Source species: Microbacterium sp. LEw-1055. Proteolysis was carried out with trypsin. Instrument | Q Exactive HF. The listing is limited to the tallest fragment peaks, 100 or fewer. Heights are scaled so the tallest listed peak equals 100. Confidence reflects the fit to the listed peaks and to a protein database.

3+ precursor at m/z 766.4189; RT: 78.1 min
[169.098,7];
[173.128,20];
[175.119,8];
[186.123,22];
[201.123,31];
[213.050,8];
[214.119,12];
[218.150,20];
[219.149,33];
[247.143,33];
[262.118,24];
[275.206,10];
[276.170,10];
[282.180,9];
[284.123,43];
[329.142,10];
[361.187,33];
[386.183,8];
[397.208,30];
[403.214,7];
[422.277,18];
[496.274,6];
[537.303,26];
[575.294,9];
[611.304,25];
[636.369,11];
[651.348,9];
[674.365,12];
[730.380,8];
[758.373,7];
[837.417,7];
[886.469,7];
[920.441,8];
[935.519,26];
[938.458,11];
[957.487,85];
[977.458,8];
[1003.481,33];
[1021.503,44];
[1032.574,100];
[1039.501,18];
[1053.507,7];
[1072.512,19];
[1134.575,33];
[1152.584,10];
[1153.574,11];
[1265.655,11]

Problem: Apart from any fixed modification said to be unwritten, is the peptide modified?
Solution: No, none to report.

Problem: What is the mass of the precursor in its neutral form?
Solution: In daltons, 2296.235, from (m/z − 1.00728) × 3.

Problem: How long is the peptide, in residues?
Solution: 21 residues in total.

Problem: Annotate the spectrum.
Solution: a(2) at 173.128, b(2) at 201.123, y(2) at 275.206, int FK at 276.170, b(3)-H2O at 282.180, int PGE at 284.123, int LPGE at 397.208, y(3) at 422.277, b(5)-H2O at 496.274, y(4) at 537.303, int PGELVD at 611.304, y(5) at 636.369, b(6) at 651.348, b(8) at 837.417, b(9)-H2O at 920.441, y(8) at 935.519, b(9) at 938.458, b(10)-H2O at 1021.503, y(9) at 1032.574, b(10) at 1039.501, b(11)-H2O at 1134.575, b(11) at 1152.584, b(12) at 1265.655

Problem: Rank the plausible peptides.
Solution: VTVVDHADTTLLPGELVDFKK (99%)
Likely also present: VFNVDPADVTAPMR (2+, m/z 766.38): y(1) at 175.119, b(2) at 247.143, b(3) at 361.187, y(3) at 403.214, y(5) at 575.294, y(6) at 674.365, y(9) at 957.487, y(10) at 1072.512